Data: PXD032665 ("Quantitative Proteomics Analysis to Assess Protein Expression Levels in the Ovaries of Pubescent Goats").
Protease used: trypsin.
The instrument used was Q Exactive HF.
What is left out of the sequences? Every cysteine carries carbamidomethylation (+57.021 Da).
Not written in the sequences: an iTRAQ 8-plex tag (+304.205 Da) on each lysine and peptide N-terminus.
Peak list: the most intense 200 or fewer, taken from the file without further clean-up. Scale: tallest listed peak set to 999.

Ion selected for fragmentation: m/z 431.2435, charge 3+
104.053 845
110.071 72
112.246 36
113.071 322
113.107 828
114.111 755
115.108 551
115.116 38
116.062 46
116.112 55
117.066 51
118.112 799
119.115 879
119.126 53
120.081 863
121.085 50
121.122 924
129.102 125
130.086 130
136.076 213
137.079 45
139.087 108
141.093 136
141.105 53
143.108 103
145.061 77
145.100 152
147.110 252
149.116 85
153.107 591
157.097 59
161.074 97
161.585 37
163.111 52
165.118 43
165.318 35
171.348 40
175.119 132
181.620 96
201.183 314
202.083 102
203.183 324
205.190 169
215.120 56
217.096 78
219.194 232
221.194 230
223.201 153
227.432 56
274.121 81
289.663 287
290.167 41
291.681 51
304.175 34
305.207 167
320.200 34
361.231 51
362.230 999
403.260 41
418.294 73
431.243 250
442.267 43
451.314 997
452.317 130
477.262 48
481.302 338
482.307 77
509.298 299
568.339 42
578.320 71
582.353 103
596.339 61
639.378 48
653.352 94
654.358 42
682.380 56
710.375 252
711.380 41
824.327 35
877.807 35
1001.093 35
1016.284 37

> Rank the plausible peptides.
GFSGGMK
Probability: 0.99

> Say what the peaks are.
451.314 -> y1, 582.353 -> y2, 291.681 -> y2 2+, 639.378 -> y3, 320.200 -> y3 2+, 362.230 -> b1, 509.298 -> b2, 596.339 -> b3, 653.352 -> b4, 710.375 -> b5, 578.320 -> b3-H2O, 481.302 -> a2, 568.339 -> a3, 682.380 -> a5, 431.243 -> precursor 3+, 117.066 -> int SG-CO, 145.061 -> int SG, 202.083 -> int SGG, 104.053 -> immonium M, 113.107 -> reporter ion, 114.111 -> reporter ion, 115.108 -> reporter ion, 115.116 -> reporter ion, 116.112 -> reporter ion, 118.112 -> reporter ion, 119.115 -> reporter ion, 121.122 -> reporter ion, 452.317 -> y1 iso1, 482.307 -> a2 iso1, 654.358 -> b4 iso1, 711.380 -> b5 iso1

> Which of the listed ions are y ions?
y1, y2 and y3.